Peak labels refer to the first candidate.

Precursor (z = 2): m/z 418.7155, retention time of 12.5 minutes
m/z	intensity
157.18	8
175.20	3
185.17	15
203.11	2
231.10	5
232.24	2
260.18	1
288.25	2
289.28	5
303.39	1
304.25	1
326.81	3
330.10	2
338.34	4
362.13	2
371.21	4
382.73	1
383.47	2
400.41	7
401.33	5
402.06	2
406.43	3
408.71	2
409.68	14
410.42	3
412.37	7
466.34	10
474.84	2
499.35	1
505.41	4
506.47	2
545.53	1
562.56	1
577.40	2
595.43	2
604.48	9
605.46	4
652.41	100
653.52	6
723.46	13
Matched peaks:
a2 or y1-H2O: 157.18
y1: 175.20
b2: 185.17
y5++: 326.81
y2: 338.34
b4: 371.21
precursor-H2O++: 409.68
y3: 466.34
b5: 499.35
y4-H2O: 577.40
y4: 595.43
y5: 652.41
y5 isotope: 653.52
y6: 723.46
Putative IDs: {"LAGEQYR": 0.99}
Theoretical neutral mass: 835.4188 Da | Precursor error: -2.8 ppm | Measured neutral mass: 835.416 Da | Stretches of unproven order: none

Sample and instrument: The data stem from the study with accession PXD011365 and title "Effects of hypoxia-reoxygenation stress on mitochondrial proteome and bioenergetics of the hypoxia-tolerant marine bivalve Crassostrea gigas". Sample origin: Magallana gigas. Recorded for this sample: material: gill mitochondria. For digestion, trypsin was used. The fragmentation method was CID. Fragment m/z values are accurate only to about 0.5.